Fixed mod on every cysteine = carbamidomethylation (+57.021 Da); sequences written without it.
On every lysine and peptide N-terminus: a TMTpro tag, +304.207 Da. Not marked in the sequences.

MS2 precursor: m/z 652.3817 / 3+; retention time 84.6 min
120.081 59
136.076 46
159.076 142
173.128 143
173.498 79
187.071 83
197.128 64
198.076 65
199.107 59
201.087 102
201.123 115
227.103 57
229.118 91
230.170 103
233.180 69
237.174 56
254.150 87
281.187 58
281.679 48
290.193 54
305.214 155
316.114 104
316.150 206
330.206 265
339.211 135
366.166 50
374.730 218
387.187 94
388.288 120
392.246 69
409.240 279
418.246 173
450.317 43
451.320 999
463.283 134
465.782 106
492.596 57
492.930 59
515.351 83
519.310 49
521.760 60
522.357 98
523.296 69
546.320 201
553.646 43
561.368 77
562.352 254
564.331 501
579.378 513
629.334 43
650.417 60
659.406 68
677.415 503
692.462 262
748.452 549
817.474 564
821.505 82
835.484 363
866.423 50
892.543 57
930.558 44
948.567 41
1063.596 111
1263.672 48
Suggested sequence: SATLASIDAELQK, almost certain
Error: +0.0 ppm
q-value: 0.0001
Source protein: Kinesin-1 heavy chain (Kif5b, Q2PQA9)
Protein positions: 527-539
Measured neutral mass: 1954.123 Da
Order not fixed by the main ion series: none
Peak identities: int AS at 159.076, int SI-CO at 173.128, int DA at 187.071, int AE at 201.087, int SI at 201.123, int ID at 229.118, y2-NH3^2+ at 281.679, y2^2+ at 290.193, tag ion at 305.214, int DAE at 316.114, int SID at 316.150, int ASID at 387.187, b1 at 392.246, y1 at 451.320, b2 at 463.283, b3-H2O at 546.320, y2-H2O at 561.368, y2-NH3 at 562.352, b3 at 564.331, y2 at 579.378, b4-H2O at 659.406, b4 at 677.415, y3 at 692.462, b5 at 748.452, b6-H2O at 817.474, y4 at 821.505, b6 at 835.484, y5 at 892.543, b7-H2O at 930.558, b7 at 948.567, b8 at 1063.596, b10 at 1263.672

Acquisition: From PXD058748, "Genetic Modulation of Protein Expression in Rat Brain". This one is from Rattus norvegicus. Sample details: material: whole brain. The proteins underwent trypsin digestion. The peptide ions were fragmented by HCD; the mass spectrometer was Orbitrap Fusion.